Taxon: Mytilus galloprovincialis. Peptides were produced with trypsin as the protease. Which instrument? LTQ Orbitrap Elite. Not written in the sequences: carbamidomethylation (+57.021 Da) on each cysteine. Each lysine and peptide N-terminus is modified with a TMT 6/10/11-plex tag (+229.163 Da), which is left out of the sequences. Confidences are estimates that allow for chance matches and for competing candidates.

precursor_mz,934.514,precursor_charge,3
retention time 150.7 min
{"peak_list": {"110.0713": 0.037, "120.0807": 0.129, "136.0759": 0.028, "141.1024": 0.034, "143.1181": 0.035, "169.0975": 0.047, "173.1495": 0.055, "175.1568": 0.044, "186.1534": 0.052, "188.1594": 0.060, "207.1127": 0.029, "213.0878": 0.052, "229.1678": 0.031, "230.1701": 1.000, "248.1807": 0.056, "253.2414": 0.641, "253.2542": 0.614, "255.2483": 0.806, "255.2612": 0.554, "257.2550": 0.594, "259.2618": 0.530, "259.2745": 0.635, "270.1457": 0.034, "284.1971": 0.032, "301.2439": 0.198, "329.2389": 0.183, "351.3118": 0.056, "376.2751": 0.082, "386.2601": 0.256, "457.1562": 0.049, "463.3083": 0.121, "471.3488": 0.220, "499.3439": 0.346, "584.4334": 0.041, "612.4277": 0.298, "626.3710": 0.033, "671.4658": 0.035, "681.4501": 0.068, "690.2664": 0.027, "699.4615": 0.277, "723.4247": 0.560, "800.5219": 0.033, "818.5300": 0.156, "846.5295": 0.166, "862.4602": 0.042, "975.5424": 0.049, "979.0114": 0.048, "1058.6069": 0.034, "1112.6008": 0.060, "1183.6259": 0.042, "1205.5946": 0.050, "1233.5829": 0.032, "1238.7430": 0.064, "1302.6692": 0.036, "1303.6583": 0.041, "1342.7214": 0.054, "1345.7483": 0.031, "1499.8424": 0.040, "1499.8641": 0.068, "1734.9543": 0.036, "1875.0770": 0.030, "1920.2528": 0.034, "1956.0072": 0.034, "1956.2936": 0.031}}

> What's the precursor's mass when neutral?
Multiplying (m/z − 1.00728) by 3 gives a neutral mass of 2800.520 Da.

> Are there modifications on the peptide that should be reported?
No.

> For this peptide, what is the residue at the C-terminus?
Lysine [K].

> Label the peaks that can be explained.
m/z 376.28: y1
m/z 463.31: y2
m/z 626.37: y3
m/z 723.42: y4
m/z 1238.74: y7
m/z 1499.86: y10
m/z 1956.01: y14
m/z 329.24: b1
m/z 386.26: b2
m/z 499.34: b3
m/z 612.43: b4
m/z 699.46: b5
m/z 846.53: b6
m/z 1058.61: b8
m/z 1302.67: b10
m/z 681.45: b5-18
m/z 301.24: a1
m/z 471.35: a3
m/z 584.43: a4
m/z 671.47: a5
m/z 818.53: a6
m/z 284.20: int GLL
m/z 457.16: int PDED
m/z 120.08: Imm-F
m/z 136.08: Imm-Y
m/z 230.17: intact tag

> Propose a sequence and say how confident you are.
VGLLSFPDEDGGFGTKPYSK (very high)

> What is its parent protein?
Spastic paraplegia 7 (MGAL_10B017210, A0A8B6HIH4), residues 689 to 708.

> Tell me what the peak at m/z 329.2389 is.
The peak at m/z 329.2389 is b1: the first residue (V), charge 1+.

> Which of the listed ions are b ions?
b1, b2, b3, b4, b5, b6, b8 and b10.

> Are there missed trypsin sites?
No site was missed.